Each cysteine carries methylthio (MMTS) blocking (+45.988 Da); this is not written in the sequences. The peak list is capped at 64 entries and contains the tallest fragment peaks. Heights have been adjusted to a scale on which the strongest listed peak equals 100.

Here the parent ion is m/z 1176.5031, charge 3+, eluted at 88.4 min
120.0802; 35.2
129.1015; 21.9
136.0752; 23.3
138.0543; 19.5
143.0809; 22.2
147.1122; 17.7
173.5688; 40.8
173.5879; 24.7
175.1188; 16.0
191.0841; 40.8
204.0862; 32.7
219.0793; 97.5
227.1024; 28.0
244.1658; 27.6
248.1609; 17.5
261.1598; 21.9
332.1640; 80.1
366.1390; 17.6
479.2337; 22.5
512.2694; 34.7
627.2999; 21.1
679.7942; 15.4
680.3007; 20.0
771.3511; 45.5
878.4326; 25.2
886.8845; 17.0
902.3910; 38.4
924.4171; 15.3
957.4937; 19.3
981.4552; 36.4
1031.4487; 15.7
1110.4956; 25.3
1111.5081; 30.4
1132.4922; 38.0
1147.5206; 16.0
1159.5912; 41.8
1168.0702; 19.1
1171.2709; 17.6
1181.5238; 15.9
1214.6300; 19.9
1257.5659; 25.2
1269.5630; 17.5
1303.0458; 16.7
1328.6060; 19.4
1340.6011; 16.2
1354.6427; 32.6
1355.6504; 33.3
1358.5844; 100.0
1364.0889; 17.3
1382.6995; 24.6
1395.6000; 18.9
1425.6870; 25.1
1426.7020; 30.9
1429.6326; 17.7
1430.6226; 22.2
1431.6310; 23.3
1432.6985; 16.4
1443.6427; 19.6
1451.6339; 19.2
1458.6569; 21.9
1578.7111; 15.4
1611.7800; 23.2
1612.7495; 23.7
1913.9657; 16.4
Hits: {"SMLFMQWGQIVDHDM[+15.9949]DFAPETEMGSDTYTK isolated at M+1": "85%"}
Formula: C153H224N36O52S4; Protein's organism: Mus musculus; Residues the ladder does not order: S1-M2, M5-W7, G8-F17, P19-E20, G24-S25, T27-Y28
Peak assignments:
147.1122	y1
248.1609	y2
512.2694	y4
627.2999	y5
771.3511	y7
902.3910	y8
1031.4487	y9
1132.4922	y10
1358.5844	y12
679.7942	y12++
1429.6326	y13
219.0793	b2
332.1640	b3
479.2337	b4
924.4171	b7
129.1015	y1-H2O
191.0841	a2
120.0802	imm F
136.0752	imm Y
680.3007	y12++ M+1

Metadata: The sample was sourced from Mus musculus. Recorded for this sample: material: lacrimal gland; strain: NOR/LtJ (NOD-derived); health: Sjögren's disease model (dry eye); time: 38 weeks of age; extract: urea lysate, S-Trap tryptic digest. The enzyme used for digestion was trypsin. Run on Orbitrap Fusion ETD, fragmented with HCD.